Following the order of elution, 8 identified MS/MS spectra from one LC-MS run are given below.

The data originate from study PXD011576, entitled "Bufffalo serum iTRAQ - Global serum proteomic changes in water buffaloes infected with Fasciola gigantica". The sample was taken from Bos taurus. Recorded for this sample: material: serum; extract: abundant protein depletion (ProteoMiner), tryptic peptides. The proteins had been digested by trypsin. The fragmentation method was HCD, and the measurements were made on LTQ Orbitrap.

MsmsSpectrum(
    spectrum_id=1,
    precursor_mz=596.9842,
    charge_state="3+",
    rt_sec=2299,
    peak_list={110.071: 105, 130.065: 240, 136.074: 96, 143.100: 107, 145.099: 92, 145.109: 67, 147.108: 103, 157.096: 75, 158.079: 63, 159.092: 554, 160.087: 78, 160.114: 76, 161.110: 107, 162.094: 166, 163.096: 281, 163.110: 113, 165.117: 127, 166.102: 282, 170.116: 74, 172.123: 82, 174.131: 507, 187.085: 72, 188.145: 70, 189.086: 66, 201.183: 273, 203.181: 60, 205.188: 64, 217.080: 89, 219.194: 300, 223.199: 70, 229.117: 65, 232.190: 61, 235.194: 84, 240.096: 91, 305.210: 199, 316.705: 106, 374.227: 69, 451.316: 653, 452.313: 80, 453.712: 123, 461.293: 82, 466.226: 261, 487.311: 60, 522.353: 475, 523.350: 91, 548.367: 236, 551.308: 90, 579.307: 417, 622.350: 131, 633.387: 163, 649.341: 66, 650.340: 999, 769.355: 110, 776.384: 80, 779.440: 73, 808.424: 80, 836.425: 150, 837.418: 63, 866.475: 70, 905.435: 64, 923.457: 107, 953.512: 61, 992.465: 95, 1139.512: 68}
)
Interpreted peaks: 451.316 = y1 +K[+304.2054], 522.353 = y2 +A, 779.440 = y4 +EQ, 866.475 = y5 +S, 953.512 = y6 +S, 466.226 = b1 +[+304.2054]-C[+58.0055], 579.307 = b2 +L, 650.340 = b3 +A, 836.425 = b4 +W, 923.457 = b5 +S, 1139.512 = b7 +SE, 633.387 = y3-17, 905.435 = b5-18, 992.465 = b6-18, 551.308 = a2, 622.350 = a3, 808.424 = a4, 189.086 = int(SE-28), 217.080 = int(SE), 159.092 = imm(W), 305.210 = whole tag
Proposed peptide: [+304.2054]-C[+58.0055]LAWSSEQAK[+304.2054] (high, 90%)

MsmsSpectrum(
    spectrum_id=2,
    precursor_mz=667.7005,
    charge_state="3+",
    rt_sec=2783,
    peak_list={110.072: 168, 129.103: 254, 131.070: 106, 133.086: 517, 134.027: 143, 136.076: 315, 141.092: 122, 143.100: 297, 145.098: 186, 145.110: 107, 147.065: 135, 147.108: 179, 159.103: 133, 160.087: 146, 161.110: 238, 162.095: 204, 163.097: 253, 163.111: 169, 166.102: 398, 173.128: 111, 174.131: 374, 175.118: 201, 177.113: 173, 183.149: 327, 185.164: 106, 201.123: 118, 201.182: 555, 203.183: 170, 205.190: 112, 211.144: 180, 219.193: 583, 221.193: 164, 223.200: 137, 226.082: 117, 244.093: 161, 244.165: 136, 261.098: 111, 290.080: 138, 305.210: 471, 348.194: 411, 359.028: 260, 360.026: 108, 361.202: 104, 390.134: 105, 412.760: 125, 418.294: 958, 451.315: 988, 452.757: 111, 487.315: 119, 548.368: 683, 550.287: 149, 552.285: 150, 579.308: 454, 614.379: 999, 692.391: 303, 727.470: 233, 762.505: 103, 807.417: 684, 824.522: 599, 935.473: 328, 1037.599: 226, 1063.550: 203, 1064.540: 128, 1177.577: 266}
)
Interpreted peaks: 451.315 = y1 +K[+304.2054], 614.379 = y2 +Y, 824.522 = y4 +PL, 412.760 = y4^2, 418.294 = b1 +[+304.2054]-I, 579.308 = b2 +C[+58.0055], 692.391 = b3 +L, 807.417 = b4 +D, 935.473 = b5 +Q, 1177.577 = b7 +QN, 390.134 = int(C[+58.0055]LD), 136.076 = imm(Y), 305.210 = whole tag
Proposed peptide: [+304.2054]-IC[+58.0055]LDQQNPLYK[+304.2054] (high, 90%)

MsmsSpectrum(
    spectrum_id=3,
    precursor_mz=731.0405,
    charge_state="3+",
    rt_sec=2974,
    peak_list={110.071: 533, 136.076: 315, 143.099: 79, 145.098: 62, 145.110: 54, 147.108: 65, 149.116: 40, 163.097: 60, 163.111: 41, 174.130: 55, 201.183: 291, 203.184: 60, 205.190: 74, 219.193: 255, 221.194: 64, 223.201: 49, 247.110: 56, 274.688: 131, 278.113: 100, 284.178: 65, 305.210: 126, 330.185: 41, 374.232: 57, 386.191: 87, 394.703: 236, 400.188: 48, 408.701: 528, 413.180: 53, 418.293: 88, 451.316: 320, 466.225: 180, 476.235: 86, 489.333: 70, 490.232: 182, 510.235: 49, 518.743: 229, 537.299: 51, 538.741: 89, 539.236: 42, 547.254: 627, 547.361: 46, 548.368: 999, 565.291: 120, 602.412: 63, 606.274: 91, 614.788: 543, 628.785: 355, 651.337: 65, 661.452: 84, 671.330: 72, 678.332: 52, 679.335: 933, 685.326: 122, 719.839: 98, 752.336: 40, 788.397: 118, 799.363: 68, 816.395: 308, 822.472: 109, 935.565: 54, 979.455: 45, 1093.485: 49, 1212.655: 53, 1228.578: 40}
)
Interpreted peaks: 451.316 = y1 +K[+304.2054], 548.368 = y2 +P, 274.688 = y2^2, 661.452 = y3 +L, 822.472 = y4 +C[+58.0055], 1212.655 = y8, 466.225 = b1 +[+304.2054]-C[+58.0055], 565.291 = b2 +V, 679.335 = b3 +N, 816.395 = b4 +H, 408.701 = b4^2, 979.455 = b5 +Y, 490.232 = b5^2, 518.743 = b6^2 +G, 547.254 = b7^2 +G, 628.785 = b8^2 +Y, 685.326 = b9^2 +L, 799.363 = b4-17, 400.188 = b4-17^2, 538.741 = b7-17^2, 537.299 = a2, 651.337 = a3, 788.397 = a4, 278.113 = int(YGG), 110.071 = imm(H), 136.076 = imm(Y), 305.210 = whole tag
Proposed peptide: [+304.2054]-C[+58.0055]VNHYGGYLC[+58.0055]LPK[+304.2054] (high, 90%)

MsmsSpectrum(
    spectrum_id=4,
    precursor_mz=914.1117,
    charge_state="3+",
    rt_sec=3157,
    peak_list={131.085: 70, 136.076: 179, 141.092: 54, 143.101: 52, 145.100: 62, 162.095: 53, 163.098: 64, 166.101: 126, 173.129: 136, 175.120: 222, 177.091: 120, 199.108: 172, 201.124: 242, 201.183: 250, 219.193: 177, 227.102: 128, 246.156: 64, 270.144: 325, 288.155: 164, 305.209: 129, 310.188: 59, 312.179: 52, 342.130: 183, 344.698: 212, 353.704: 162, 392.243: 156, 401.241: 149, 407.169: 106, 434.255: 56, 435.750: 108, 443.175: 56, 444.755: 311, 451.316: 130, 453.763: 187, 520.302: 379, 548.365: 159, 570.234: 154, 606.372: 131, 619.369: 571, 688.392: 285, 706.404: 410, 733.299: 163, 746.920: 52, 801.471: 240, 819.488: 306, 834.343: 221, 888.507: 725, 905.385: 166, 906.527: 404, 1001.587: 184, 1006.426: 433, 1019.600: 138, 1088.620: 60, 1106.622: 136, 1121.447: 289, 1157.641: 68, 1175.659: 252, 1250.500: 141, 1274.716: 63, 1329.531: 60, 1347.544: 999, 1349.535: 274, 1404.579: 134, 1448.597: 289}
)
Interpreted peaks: 175.120 = y1 +R, 246.156 = y2 +A, 407.169 = y3 +C[+58.0055], 570.234 = y4 +Y, 733.299 = y5 +Y, 834.343 = y6 +T, 905.385 = y7 +A, 392.243 = b1 +[+304.2054]-S, 520.302 = b2 +Q, 619.369 = b3 +V, 706.404 = b4 +S, 819.488 = b5 +L, 906.527 = b6 +S, 1019.600 = b7 +L, 1106.622 = b8 +S, 688.392 = b4-18, 801.471 = b5-18, 888.507 = b6-18, 1001.587 = b7-18, 1088.620 = b8-18, 1175.659 = b9-18, 173.129 = int(SL-28), 199.108 = int(TP), 201.124 = int(SL), 227.102 = int(PE), 270.144 = int(SLS-18), 288.155 = int(SLS), 342.130 = int(PED), 401.241 = int(SLSL), 443.175 = int(TPED), 136.076 = imm(Y)
Proposed peptide: [+304.2054]-SQVSLSLSSLTPEDSATYYC[+58.0055]AR (high, 90%)

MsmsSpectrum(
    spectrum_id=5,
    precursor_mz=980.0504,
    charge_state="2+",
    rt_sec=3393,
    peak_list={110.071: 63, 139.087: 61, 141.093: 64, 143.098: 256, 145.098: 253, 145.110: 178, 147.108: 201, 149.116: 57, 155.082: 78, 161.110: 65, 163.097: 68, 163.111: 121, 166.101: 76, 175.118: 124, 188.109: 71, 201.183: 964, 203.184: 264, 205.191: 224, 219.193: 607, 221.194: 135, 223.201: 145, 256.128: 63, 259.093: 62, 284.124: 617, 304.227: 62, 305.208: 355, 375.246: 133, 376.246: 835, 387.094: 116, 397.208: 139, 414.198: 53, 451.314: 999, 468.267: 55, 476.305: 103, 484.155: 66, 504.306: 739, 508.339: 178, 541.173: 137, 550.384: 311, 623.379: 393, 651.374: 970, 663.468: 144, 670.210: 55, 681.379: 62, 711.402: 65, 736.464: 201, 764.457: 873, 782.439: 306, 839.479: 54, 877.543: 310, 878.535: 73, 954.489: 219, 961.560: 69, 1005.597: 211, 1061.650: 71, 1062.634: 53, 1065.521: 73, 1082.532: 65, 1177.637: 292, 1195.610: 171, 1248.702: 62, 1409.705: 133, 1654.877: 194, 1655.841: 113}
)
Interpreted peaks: 451.314 = y1 +K[+304.2054], 550.384 = y2 +V, 711.402 = y3 +C[+58.0055], 782.439 = y4 +A, 954.489 = y6 +GD, 1082.532 = y7 +Q, 1195.610 = y8 +L, 376.246 = b1 +[+304.2054]-A, 504.306 = b2 +Q, 651.374 = b3 +F, 764.457 = b4 +I, 877.543 = b5 +L, 1005.597 = b6 +Q, 1062.634 = b7 +G, 1177.637 = b8 +D, 1248.702 = b9 +A, 1409.705 = b10 +C[+58.0055], 1065.521 = y7-17, 476.305 = a2, 623.379 = a3, 736.464 = a4, 414.198 = int(LQGD)
Proposed peptide: [+304.2054]-AQFILQGDAC[+58.0055]VK[+304.2054] (high, 90%)

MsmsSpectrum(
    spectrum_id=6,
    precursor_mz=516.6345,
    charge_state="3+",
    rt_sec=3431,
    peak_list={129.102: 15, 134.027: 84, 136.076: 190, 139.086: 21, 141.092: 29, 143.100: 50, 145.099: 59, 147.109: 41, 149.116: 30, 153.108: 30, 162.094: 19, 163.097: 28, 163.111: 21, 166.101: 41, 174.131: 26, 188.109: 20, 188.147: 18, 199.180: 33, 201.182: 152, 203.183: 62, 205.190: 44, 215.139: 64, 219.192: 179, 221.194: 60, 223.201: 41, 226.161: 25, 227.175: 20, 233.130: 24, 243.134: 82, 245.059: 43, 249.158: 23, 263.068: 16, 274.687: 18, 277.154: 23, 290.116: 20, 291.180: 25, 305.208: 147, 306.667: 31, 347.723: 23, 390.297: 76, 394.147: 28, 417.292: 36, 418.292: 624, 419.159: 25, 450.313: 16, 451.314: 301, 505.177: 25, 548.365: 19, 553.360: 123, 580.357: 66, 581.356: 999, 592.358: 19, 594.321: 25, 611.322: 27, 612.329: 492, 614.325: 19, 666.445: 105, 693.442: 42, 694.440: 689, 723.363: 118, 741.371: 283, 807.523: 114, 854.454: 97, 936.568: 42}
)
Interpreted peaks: 451.314 = y1 +K[+304.2054], 226.161 = y1^2, 612.329 = y2 +C[+58.0055], 306.667 = y2^2, 741.371 = y3 +E, 854.454 = y4 +L, 418.292 = b1 +[+304.2054]-I, 581.356 = b2 +Y, 694.440 = b3 +L, 807.523 = b4 +L, 936.568 = b5 +E, 594.321 = y2-18, 723.363 = y3-18, 390.297 = a1, 553.360 = a2, 666.445 = a3, 199.180 = int(LL-28), 215.139 = int(LE-28), 227.175 = int(LL), 243.134 = int(LE), 249.158 = int(YL-28), 277.154 = int(YL), 136.076 = imm(Y), 305.208 = whole tag
Proposed peptide: [+304.2054]-IYLLEC[+58.0055]K[+304.2054] (high, 90%)

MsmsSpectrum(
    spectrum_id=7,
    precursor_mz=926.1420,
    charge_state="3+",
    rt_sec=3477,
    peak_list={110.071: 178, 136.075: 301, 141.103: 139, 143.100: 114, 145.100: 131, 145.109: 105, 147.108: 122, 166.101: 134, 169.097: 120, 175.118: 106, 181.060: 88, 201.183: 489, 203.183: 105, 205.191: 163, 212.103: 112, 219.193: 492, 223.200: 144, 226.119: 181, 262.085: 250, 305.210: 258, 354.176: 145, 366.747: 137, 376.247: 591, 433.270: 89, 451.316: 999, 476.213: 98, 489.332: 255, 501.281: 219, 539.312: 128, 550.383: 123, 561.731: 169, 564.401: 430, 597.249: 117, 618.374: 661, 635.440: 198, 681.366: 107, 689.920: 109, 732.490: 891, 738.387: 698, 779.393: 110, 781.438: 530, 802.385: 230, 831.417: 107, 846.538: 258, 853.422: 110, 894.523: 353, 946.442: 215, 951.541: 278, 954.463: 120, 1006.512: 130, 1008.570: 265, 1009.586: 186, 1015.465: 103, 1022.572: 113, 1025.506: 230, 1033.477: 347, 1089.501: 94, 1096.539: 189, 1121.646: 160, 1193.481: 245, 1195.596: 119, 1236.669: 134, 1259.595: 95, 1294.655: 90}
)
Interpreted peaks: 451.316 = y1 +K[+304.2054], 564.401 = y2 +L, 635.440 = y3 +A, 732.490 = y4 +P, 366.747 = y4^2, 846.538 = y5 +N, 1009.586 = y6 +Y, 376.247 = b1 +[+304.2054]-A, 489.332 = b2 +L, 618.374 = b3 +E, 779.393 = b4 +C[+58.0055], 1236.669 = b9, 136.075 = imm(Y), 305.210 = whole tag
Proposed peptide: [+304.2054]-ALEC[+58.0055]LGSISSDGNTGYNPALK[+304.2054] (high, 90%)

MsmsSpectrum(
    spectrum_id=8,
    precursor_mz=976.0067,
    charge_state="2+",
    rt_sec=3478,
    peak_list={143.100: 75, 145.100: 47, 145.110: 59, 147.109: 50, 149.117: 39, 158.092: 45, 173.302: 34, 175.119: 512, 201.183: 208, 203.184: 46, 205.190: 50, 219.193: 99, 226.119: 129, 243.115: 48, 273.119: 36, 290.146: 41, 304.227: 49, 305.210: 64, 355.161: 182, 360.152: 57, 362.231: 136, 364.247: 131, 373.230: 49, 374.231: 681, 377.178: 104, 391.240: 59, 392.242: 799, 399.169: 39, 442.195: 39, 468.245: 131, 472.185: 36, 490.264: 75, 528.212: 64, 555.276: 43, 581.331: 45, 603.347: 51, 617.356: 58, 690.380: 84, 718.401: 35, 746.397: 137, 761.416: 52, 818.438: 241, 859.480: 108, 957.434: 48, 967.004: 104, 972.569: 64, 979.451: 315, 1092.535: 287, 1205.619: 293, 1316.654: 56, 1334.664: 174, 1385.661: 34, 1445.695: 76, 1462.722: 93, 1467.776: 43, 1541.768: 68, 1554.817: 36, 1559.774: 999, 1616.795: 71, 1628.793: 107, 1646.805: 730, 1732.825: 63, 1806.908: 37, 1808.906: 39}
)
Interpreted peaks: 175.119 = y1 +R, 290.146 = y2 +D, 377.178 = y3 +S, 490.264 = y4 +I, 603.347 = y5 +L, 690.380 = y6 +S, 761.416 = y7 +A, 818.438 = y8 +G, 979.451 = y9 +C[+58.0055], 1092.535 = y10 +L, 1205.619 = y11 +L, 1334.664 = y12 +E, 1462.722 = y13 +Q, 1559.774 = y14 +P, 392.242 = b1 +[+304.2054]-S, 617.356 = b3 +PQ, 746.397 = b4 +E, 859.480 = b5 +L, 972.569 = b6 +L, 158.092 = y1-17, 273.119 = y2-17, 360.152 = y3-17, 1316.654 = y12-18, 1445.695 = y13-17, 1541.768 = y14-18, 364.247 = a1, 718.401 = a4, 967.004 = prec-18^2, 226.119 = int(PQ), 355.161 = int(PQE), 468.245 = int(PQEL), 581.331 = int(PQELL)
Proposed peptide: [+304.2054]-SPQELLC[+58.0055]GASLISDR (high, 90%)